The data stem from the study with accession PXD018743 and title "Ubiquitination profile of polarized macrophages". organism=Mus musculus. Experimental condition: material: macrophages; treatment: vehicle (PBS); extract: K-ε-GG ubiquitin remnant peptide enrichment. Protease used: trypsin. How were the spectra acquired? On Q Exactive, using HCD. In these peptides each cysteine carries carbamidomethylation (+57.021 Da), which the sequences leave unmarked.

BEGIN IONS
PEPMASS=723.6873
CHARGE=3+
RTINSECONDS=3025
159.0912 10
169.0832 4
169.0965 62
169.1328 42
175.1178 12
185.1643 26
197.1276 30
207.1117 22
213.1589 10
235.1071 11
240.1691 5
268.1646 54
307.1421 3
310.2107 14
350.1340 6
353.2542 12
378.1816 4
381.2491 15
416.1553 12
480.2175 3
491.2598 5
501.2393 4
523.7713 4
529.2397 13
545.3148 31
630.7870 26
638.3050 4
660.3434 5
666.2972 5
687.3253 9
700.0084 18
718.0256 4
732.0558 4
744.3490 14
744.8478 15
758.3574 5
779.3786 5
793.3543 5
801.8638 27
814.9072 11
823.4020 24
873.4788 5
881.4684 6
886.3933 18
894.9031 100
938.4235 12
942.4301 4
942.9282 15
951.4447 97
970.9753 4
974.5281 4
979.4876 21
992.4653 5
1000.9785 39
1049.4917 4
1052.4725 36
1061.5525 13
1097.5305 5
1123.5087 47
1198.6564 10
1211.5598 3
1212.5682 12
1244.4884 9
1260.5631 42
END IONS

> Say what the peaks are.
175.12	y1
545.31	y3
660.34	y4
823.40	y5
938.42	y6
1052.47	y7
1123.51	y8
1260.56	y9
630.79	y9²⁺
687.33	y10²⁺
744.35	y11²⁺
801.86	y12²⁺
894.90	y13²⁺
951.44	y14²⁺
1000.98	y15²⁺
700.01	y16³⁺
169.10	b2
268.16	b3
381.25	b4
523.77	b9²⁺
793.35	y12-NH3²⁺
886.39	y13-NH3²⁺
942.93	y14-NH3²⁺
992.47	y15-NH3²⁺
240.17	a3
353.25	a4
169.13	internal-PV-CO
185.16	internal-VI-CO
197.13	internal-PV
213.16	internal-VI
310.21	internal-PVI
416.16	internal-WDN
480.22	internal-DNIH
529.24	internal-IWDN
159.09	imm(W)
744.85	y11²⁺ 13C

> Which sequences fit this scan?
APVIWDNIHANDYDQK(gg)R
Est. probability: 99%
Competing matches: none